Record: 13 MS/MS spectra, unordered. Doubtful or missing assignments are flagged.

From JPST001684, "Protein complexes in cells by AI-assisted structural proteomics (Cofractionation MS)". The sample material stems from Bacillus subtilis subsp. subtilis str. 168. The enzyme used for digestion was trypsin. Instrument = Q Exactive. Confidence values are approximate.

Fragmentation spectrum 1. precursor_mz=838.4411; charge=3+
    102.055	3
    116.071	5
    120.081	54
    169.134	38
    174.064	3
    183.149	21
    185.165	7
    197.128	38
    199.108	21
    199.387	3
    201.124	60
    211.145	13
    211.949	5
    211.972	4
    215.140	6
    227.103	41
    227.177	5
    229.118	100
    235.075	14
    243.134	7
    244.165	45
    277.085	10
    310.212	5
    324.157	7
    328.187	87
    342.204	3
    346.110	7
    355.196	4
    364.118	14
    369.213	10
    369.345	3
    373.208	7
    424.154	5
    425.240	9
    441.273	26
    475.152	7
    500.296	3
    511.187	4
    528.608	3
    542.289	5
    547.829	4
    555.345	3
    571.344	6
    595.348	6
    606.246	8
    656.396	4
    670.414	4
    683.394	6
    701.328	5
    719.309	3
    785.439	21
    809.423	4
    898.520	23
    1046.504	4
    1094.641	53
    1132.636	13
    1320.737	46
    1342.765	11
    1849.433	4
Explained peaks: nothing assigned
Shortlist: unknown
Precursor neutral mass: 2512.301 Da

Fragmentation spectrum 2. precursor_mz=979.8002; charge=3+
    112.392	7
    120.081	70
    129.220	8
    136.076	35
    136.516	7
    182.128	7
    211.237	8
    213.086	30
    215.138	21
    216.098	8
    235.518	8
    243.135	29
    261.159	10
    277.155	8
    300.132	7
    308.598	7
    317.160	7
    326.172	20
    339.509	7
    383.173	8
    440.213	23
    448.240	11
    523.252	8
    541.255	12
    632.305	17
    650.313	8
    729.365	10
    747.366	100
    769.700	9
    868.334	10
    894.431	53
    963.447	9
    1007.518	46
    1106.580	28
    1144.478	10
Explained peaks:
ion	m/z
y4	448.24
y5	650.31
y6	747.37
y7	894.43
y8	1007.52
y9	1106.58
b2	243.14
b7	868.33
b9	1144.48
y5-H2O	632.31
y6-H2O	729.37
a2	215.14
internal PD	213.09
internal NT	216.10
internal IF	261.16
internal YL	277.16
internal PW[Oxidation]	300.13
internal PDL	326.17
internal PDLN	440.21
imm. F	120.08
imm. Y	136.08
Shortlist:
- IEESDMYLYPDLNTFVIFPW[Oxidation]TAEK - 40%
- another sequence or form - 60%
Precursor neutral mass: 2936.379 Da

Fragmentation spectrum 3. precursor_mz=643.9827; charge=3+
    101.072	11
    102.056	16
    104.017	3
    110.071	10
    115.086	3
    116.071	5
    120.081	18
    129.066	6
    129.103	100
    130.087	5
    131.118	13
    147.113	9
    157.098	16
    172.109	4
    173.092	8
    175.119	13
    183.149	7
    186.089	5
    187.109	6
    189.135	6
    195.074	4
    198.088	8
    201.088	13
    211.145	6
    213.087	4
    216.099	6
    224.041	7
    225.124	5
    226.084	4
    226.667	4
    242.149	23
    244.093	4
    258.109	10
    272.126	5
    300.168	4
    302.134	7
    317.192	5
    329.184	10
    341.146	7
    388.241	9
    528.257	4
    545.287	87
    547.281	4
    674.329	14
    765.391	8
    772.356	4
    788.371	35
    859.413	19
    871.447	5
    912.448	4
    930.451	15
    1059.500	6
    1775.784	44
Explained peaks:
ion	m/z
y1	189.14
y2	317.19
y4	545.29
y5	674.33
y6	788.37
y7	859.41
y8	930.45
y9	1059.50
b2	242.15
b3	329.18
b8	871.45
y1-NH3	172.11
y2-NH3	300.17
y4-NH3	528.26
y8-H2O	912.45
b2-NH3	225.12
internal AEA	272.13
internal ETA	302.13
internal NEP	341.15
imm. Q	101.07
imm. E	102.06
Shortlist:
- LQSLQETAEAANEPMQR[Methyl] - 90%
Theoretical neutral mass: 1928.9262 Da
Precursor neutral mass: 1928.926 Da
Order not fixed by the main ion series: L1-Q2, L4-A8, P14-M15

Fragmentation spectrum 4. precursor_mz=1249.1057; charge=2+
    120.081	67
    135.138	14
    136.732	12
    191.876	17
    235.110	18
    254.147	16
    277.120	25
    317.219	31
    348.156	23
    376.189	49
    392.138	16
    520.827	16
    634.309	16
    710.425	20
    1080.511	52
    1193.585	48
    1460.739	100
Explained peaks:
ion	m/z
y3	317.22
y5	634.31
y9	1080.51
y10	1193.59
y13	1460.74
b3	376.19
internal FE	277.12
internal FEA	348.16
imm. F	120.08
Shortlist:
- FLDFEAAENPAVIANNFDW[Oxidation]IGK - 40%
- another sequence or form - 60%
Precursor neutral mass: 2496.197 Da

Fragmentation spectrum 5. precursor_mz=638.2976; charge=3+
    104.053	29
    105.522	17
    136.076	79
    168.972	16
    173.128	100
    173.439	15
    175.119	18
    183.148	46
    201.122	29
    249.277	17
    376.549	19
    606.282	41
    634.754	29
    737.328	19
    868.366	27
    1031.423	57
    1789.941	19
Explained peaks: nothing assigned
Shortlist: no peptide assigned
Precursor neutral mass: 1911.871 Da

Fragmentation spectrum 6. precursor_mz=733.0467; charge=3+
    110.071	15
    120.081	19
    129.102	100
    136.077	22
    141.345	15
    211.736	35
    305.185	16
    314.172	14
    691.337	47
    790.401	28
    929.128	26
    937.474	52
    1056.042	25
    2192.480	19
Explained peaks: nothing assigned
Shortlist: unidentified
Precursor neutral mass: 2196.118 Da

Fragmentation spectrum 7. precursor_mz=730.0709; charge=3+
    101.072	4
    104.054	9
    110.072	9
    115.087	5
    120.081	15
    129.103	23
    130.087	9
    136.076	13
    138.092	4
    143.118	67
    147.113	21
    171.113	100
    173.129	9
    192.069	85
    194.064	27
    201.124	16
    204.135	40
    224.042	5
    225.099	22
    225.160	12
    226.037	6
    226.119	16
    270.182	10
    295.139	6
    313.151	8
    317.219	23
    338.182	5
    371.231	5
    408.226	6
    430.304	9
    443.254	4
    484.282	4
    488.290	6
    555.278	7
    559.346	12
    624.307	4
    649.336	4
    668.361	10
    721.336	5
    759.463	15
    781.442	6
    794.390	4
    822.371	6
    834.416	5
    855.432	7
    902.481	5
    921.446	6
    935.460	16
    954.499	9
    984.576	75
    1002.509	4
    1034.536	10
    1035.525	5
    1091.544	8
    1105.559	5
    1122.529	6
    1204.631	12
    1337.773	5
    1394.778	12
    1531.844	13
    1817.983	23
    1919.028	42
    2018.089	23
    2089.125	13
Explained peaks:
ion	m/z
y1	147.11
y2	204.14
y3	317.22
y4	430.30
y5	559.35
y7	759.46
y9	984.58
y12	1337.77
y13	1394.78
y14	1531.84
y17	1817.98
y18	1919.03
y19	2018.09
y20	2089.13
b2	171.11
b3	270.18
b4	371.23
b11	1091.54
b12	1204.63
y1-H2O	129.10
y1-NH3	130.09
y9-NH3 2+	484.28
b9-NH3	834.42
a2	143.12
internal VT-CO	173.13
internal VT	201.12
internal PQ	226.12
internal PQS-H2O	295.14
internal PQS	313.15
internal SIEL	443.25
internal PQSIE	555.28
internal PQSIEL	668.36
imm. Q	101.07
imm. H	110.07
Shortlist:
- VAVTGQTHGPE[Methyl]LPQSIELIGK - 85%
- another sequence or form - 15%
Theoretical neutral mass: 2187.1899 Da
Precursor neutral mass: 2187.191 Da
Order not fixed by the main ion series: G5-T7, P10-E11, P13-Q14, S15-I16

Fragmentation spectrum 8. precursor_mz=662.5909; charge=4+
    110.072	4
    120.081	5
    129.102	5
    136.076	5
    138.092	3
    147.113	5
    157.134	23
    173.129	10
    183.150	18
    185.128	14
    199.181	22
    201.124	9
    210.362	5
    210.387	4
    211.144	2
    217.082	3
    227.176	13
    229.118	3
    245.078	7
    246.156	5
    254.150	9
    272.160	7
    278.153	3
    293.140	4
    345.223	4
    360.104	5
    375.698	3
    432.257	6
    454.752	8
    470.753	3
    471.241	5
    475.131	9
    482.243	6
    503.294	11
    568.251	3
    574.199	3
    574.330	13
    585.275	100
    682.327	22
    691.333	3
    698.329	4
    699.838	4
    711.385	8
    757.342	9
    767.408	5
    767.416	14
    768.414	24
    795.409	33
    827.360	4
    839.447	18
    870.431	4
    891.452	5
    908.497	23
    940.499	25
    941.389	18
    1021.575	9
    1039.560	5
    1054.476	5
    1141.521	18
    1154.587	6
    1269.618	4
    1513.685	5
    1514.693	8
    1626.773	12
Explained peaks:
ion	m/z
y2	246.16
y3	345.22
y4	432.26
y5	503.29
y6	574.33
y7	711.39
y8	768.41
y9	839.45
y10	940.50
y10 2+	470.75
y11	1039.56
y12	1154.59
y13	1269.62
y14 2+	699.84
y15	1513.69
y15 2+	757.34
y16	1626.77
y17 2+	870.43
b6	585.28
b6 2+	293.14
b7	682.33
b8	795.41
b9	908.50
b9 2+	454.75
b10	1021.58
b6-NH3	568.25
a8	767.42
internal VT-CO	173.13
internal PI-CO	183.15
internal IL-CO	199.18
internal VT	201.12
internal PI	211.14
internal DE-CO	217.08
internal IL	227.18
internal ID	229.12
internal DE	245.08
internal VTA-H2O	254.15
internal VTA	272.16
internal DED	360.10
internal DEDD	475.13
imm. H	110.07
y15 isotope	1514.69
Shortlist:
- ARGDANPILLIDEDDVTAGHAASVGR[Methyl] - 85%
- another sequence or form - 15%
Theoretical neutral mass: 2646.3362 Da
Precursor neutral mass: 2646.334 Da
Order not fixed by the main ion series: A1-N6, G25-R26

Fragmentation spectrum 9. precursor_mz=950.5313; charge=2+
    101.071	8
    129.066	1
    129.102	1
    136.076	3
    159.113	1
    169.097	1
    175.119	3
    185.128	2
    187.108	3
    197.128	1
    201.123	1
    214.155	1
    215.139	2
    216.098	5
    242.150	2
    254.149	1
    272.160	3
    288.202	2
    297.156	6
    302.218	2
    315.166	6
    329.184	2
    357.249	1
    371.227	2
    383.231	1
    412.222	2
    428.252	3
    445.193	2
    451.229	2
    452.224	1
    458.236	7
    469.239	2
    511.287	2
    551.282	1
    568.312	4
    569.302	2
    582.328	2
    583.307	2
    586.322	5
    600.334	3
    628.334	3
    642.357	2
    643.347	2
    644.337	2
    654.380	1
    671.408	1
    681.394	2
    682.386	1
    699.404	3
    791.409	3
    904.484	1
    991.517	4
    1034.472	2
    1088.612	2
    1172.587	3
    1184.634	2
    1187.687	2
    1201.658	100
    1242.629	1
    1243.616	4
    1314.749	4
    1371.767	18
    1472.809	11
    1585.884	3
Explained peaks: nothing assigned
Shortlist: none found
Precursor neutral mass: 1899.048 Da

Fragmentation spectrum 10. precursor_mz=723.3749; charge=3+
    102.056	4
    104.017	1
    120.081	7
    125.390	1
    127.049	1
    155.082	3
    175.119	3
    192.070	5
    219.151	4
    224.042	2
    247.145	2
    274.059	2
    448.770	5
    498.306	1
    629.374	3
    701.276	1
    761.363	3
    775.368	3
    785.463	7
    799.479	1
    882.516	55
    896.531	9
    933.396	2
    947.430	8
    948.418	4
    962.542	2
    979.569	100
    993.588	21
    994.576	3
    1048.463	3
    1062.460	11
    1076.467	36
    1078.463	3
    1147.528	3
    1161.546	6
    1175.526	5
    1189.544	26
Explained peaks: nothing assigned
Shortlist: unknown
Precursor neutral mass: 2167.103 Da

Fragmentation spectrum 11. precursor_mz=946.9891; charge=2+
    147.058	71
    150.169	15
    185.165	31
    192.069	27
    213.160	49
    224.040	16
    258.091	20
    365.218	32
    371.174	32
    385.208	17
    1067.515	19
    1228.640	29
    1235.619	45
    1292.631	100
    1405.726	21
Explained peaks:
ion	m/z
y9	1067.52
y11	1235.62
y12	1292.63
y13	1405.73
b2	213.16
y12-CH4SO	1228.64
a2	185.17
Shortlist:
- IVC[+71.0371]TIGPASESIE[+14.0157]M[+15.9949]LTK - 20%
- IVC[+71.0371]TIGPASE[+14.0157]SIEM[+15.9949]LTK - 20%
- another sequence or form - 60%
The site of the modification is ambiguous.
Precursor neutral mass: 1891.964 Da

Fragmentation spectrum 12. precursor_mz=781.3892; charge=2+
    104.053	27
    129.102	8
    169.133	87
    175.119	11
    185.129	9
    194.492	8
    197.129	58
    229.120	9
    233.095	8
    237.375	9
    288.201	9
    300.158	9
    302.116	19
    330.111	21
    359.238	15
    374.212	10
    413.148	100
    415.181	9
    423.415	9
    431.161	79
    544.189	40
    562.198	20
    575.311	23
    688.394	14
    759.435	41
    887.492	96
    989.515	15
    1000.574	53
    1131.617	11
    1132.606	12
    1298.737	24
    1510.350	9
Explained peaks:
ion	m/z
y1	175.12
y2	288.20
y3	359.24
y5	575.31
y6	688.39
y7	759.44
y8	887.49
y9	1000.57
y10	1131.62
b3	330.11
b4	431.16
b5	562.20
b4-H2O	413.15
b5-H2O	544.19
a3	302.12
internal AI	185.13
internal TM	233.10
imm. M	104.05
Shortlist:
- AQ[Ammonia-loss]M[Oxidation]TMIQAITDALR - 75%
- another sequence or form - 25%
Precursor neutral mass: 1560.764 Da

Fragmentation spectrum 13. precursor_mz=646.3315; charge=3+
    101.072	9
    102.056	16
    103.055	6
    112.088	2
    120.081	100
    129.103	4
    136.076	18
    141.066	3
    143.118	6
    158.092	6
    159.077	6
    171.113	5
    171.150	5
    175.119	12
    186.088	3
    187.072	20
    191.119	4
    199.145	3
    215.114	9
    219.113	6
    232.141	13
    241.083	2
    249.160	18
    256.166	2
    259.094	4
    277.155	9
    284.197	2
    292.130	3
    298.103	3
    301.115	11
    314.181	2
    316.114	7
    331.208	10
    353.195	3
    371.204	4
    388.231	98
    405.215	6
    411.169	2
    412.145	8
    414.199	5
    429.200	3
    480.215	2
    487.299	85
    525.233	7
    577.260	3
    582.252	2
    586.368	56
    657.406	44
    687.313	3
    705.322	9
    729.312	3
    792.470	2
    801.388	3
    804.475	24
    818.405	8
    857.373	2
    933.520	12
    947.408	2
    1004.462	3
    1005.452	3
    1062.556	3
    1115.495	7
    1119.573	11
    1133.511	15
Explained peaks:
ion	m/z
y1	175.12
y2	232.14
y3	331.21
y4	388.23
y5	487.30
y6	586.37
y7	657.41
y8	804.48
y9	933.52
y10	1062.56
y11	1119.57
b2	277.16
b3	405.22
b5	577.26
b6	705.32
b7	818.41
b9	1004.46
b10	1133.51
y1-NH3	158.09
y2-NH3	215.11
y3-NH3	314.18
y4-NH3	371.20
b6-H2O	687.31
b10-H2O	1115.50
a2	249.16
internal IG-CO	143.12
internal GE-CO	159.08
internal IG	171.11
internal VV-CO	171.15
internal GQ	186.09
internal GE	187.07
internal FA-CO	191.12
internal VV	199.15
internal FA	219.11
internal EE-H2O	241.08
internal VVG	256.17
internal EE	259.09
internal YQ	292.13
internal GEE-H2O	298.10
internal QN[Deamidated]G	301.12
internal GEE	316.11
internal N[Deamidated]GQI	414.20
internal IGEE	429.20
imm. Q	101.07
imm. E	102.06
imm. R-NH3	112.09
imm. F	120.08
imm. Y	136.08
Shortlist:
- LYQN[Deamidated]GQIGEEFAVVGVGR - 95%
Theoretical neutral mass: 1935.9690 Da
Precursor neutral mass: 1935.973 Da
Order not fixed by the main ion series: L1-Y2, N4-G5